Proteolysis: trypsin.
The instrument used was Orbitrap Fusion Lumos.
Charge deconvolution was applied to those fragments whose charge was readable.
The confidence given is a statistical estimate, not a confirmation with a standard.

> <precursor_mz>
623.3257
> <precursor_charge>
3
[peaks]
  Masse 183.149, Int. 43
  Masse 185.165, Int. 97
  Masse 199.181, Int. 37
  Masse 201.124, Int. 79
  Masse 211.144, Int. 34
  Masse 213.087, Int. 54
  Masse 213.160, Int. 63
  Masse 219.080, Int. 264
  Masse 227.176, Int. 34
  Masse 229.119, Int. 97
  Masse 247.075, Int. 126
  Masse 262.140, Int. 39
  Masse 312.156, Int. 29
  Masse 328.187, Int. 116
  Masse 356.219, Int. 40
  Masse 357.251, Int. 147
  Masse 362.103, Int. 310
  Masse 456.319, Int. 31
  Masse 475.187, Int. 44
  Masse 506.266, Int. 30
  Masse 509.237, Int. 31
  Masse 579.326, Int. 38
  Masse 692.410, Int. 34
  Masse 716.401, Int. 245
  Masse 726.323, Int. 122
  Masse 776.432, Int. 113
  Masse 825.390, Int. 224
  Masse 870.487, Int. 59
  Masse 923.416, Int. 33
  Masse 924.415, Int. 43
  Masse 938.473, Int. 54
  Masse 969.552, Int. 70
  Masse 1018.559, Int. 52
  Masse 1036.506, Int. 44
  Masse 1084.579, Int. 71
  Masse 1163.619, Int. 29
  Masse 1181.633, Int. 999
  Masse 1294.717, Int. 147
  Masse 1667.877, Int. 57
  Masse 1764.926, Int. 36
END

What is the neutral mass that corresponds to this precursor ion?
Take the m/z, subtract 1.00728, multiply what remains by 3, and you get 1866.955 Da.

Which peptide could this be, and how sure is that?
{"DMDIVIPDVNYHVPIK": 0.99}

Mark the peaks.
{"183.149": "internal-IP-CO", "185.165": "internal-IV-CO", "201.124": "internal-DI-CO", "211.144": "internal-IP", "213.087": "internal-PD", "213.160": "internal-IV", "219.080": "a2", "229.119": "internal-DI", "247.075": "b2", "312.156": "internal-PDV", "328.187": "internal-DIV", "357.251": "y3", "362.103": "b3", "456.319": "y4", "475.187": "b4", "726.323": "internal-PDVNYH", "870.487": "y7", "969.552": "y8", "1084.579": "y9", "1163.619": "y10-H2O", "1181.633": "y10", "1294.717": "y11"}

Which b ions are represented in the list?
b2, b3 and b4.

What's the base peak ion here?
m/z 1181.633, ion y10, the last 10 residues (PDVNYHVPIK), charge 1+.